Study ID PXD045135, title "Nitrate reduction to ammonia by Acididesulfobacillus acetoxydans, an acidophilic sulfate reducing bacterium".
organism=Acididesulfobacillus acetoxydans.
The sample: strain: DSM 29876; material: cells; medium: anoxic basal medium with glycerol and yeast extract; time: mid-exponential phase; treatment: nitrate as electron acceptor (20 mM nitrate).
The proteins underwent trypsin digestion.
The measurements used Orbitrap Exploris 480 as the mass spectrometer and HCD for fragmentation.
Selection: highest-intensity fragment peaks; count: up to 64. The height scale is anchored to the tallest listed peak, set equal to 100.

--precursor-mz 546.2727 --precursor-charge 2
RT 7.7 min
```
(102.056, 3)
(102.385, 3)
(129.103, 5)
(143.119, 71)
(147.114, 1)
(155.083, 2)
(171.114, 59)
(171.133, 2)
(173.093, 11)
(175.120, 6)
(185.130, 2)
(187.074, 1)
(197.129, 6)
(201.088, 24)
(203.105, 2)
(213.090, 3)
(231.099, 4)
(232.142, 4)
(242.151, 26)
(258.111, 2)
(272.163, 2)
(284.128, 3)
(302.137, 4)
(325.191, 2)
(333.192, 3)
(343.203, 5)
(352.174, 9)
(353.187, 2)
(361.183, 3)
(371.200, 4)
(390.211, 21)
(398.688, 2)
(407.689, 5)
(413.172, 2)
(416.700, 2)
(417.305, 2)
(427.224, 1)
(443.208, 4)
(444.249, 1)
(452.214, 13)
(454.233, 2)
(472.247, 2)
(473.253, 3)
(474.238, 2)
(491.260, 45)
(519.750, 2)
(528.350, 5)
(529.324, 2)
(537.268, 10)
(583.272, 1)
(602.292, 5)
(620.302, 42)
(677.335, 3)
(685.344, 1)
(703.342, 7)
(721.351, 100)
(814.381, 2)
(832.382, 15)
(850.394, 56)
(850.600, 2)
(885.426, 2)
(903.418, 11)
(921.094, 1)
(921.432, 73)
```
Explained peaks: y7 (721.351); y9 (921.432); a2 (143.119); b2 (171.114); y8 (850.394); y5 (491.260); y6 (620.302); b3 (242.151); int(AE) (201.088); y4 (390.211); y8-H2O (832.382); y9-H2O(2+) (452.214); int(AE-CO) (173.093); y9-H2O (903.418); parent-H2O(2+) (537.268); y7-H2O(2+) (352.174); y7-H2O (703.342); y1 (175.120); y6-H2O (602.292); y2 (232.142); int(ET) (231.099); int(AET) (302.137); y3 (333.192); imm. E (102.056); int(ET-H2O) (213.090); int(AET-H2O) (284.128); y7(2+) (361.183); y5-H2O (473.253); int(ET-CO) (203.105); b5-H2O (454.233); int(LA) (185.130); b5 (472.247); y5-NH3 (474.238); y8-H2O(2+) (416.700); b4-H2O (353.187); a5 (444.249); b6-H2O (583.272)
Hits:
#1 GLAETETGTGR 0.99
PTMs: none | Precursor mass error: +4.9 ppm | Matched intensity: 90% | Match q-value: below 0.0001 | From protein: ABC transporter (DEACI_0901, A0A8S0W6Y9) | Order taken from the database: G1-L2